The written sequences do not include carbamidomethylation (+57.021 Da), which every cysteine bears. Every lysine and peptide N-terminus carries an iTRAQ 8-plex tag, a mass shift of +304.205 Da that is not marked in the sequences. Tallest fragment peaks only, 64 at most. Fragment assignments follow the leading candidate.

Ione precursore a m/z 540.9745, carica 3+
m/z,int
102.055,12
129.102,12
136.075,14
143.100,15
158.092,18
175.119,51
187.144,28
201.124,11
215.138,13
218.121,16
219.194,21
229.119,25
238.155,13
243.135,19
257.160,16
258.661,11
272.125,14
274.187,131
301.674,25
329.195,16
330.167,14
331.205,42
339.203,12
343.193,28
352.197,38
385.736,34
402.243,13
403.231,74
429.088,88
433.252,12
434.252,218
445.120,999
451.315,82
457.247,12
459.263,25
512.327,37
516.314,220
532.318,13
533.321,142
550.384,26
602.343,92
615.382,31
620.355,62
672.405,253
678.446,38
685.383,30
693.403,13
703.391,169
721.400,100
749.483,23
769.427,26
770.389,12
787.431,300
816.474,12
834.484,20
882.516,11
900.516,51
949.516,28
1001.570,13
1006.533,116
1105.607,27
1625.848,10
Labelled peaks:
175.119	y1
274.187	y2
403.231	y3
516.314	y4
258.661	y4^2
615.382	y5
672.405	y6
787.431	y7
900.516	y8
1001.570	y9
434.252	b1
533.321	b2
620.355	b3
721.400	b4
834.484	b5
949.516	b6
1006.533	b7
1105.607	b8
158.092	y1-17
257.160	y2-17
769.427	y7-18
602.343	b3-18
703.391	b4-18
816.474	b5-18
693.403	a4
187.144	TL-28 internal
201.124	LD-28 internal
215.138	TL internal
229.119	LD internal
243.135	LE internal
272.125	DGV internal
330.167	TLD internal
102.055	imm. E
Putative peptide: EVSTLDGVLEVR
P(correct): 99%
Formula: C63[13C]7H121N18[15N]O24 | Bonds covered: 11 of 11 | Protein match: Zinc transporter 6 (Slc30a6, A0A8J8YBF1) | Position in protein: 277-288 | Observed mass: 1619.902 Da

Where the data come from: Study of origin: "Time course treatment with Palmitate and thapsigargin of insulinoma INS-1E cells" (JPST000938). The biological source of the sample is Rattus rattus. Sample details: material: INS-1E insulinoma cells; strain: INS-1E. enzyme=trypsin. The instrument in this experiment was LTQ Orbitrap Velos; ions were fragmented by HCD.